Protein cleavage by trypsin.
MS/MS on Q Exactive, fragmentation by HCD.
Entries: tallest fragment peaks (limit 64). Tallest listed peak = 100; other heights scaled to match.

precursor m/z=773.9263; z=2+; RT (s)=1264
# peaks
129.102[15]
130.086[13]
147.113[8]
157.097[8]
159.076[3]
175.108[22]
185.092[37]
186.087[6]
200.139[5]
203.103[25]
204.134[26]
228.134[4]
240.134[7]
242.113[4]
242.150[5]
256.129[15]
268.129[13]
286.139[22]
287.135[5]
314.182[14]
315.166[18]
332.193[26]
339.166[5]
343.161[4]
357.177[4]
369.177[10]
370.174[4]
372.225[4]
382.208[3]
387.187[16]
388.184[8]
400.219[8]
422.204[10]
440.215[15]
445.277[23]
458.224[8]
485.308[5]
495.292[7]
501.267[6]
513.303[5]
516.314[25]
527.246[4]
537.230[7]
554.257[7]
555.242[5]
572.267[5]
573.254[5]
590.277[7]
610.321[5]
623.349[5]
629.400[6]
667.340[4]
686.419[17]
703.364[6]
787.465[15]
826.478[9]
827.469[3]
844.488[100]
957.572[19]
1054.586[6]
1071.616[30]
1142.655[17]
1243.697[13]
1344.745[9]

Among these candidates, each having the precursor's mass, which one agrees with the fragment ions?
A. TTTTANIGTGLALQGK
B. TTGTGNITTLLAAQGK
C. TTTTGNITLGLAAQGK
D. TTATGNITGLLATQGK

TTTTANIGTGLALQGK, labeled A. A count of matched b and y ions gives 17 for A, 5 for B, 7 for C and 6 for D.

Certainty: near certain
What each peak is: 129.102: y_1-H2O | 130.086: y_1-NH3 | 147.113: y_1 | 159.076: internal GT | 175.108: a_2 | 185.092: b_2-H2O | 186.087: internal AN | 200.139: internal NI-CO | 203.103: b_2 | 204.134: y_2 | 228.134: internal NI | 242.150: internal LQ | 286.139: b_3-H2O | 287.135: internal TAN | 314.182: y_3-H2O | 315.166: y_3-NH3 | 332.193: y_3 | 387.187: b_4-H2O | 388.184: internal TTAN | 400.219: internal TANI | 445.277: y_4 | 458.224: b_5-H2O | 516.314: y_5 | 572.267: b_6-H2O | 573.254: b_6-NH3 | 590.277: b_6 | 629.400: y_6 | 686.419: y_7 | 703.364: b_7 | 787.465: y_8 | 826.478: y_9-H2O | 827.469: y_9-NH3 | 844.488: y_9 | 957.572: y_10 | 1054.586: y_11-NH3 | 1071.616: y_11 | 1142.655: y_12 | 1243.697: y_13 | 1344.745: y_14